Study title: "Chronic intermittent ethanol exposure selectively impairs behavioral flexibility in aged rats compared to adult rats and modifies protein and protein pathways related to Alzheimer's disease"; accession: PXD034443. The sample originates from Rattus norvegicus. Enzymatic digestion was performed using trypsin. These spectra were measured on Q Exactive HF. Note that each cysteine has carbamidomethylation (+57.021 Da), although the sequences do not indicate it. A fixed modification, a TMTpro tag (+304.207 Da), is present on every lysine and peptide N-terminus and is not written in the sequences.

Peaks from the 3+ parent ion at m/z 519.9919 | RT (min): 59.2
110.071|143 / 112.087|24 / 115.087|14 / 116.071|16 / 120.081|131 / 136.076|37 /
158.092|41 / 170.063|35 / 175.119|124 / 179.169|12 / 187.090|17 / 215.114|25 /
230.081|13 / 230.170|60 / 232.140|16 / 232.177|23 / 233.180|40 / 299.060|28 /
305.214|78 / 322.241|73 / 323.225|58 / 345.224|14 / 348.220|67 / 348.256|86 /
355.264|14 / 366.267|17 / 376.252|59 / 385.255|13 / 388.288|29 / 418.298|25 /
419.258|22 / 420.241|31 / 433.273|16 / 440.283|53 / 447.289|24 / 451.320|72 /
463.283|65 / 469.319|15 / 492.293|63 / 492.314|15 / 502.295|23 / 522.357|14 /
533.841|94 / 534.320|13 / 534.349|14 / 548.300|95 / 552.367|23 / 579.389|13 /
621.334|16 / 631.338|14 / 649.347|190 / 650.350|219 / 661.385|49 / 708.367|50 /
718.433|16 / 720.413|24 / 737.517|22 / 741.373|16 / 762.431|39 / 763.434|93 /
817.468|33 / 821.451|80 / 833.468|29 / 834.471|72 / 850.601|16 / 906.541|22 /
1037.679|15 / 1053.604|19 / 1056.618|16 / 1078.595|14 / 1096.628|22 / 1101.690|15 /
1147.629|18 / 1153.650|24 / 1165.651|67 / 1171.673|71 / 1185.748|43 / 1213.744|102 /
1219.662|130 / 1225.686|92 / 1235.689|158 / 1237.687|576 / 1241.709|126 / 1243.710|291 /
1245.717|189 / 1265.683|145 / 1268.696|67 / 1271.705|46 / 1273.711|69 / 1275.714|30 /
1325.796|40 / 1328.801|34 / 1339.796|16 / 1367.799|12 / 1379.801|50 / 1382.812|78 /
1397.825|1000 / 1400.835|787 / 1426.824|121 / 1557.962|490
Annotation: 112.087 -> immonium R-NH3, 120.081 -> immonium F, 158.092 -> y1-NH3, 175.119 -> y1, 215.114 -> y2-NH3, 232.140 -> y2, 305.214 -> tag ion, 345.224 -> y3, 469.319 -> b3^2, 492.293 -> y4, 533.841 -> b4^2, 621.334 -> y5, 708.367 -> y6, 737.517 -> b1, 821.451 -> y7, 850.601 -> b2, 1185.748 -> a5, 1213.744 -> b5, 1557.962 -> precursor
Candidate: KLSEFLGR
Confidence: 0.90
Calculated monoisotopic mass: 1556.9536 Da
Mass error: +0.2 ppm
Explained intensity: 18%
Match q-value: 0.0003
Neutral mass: 1556.954 Da
Order taken from the database: none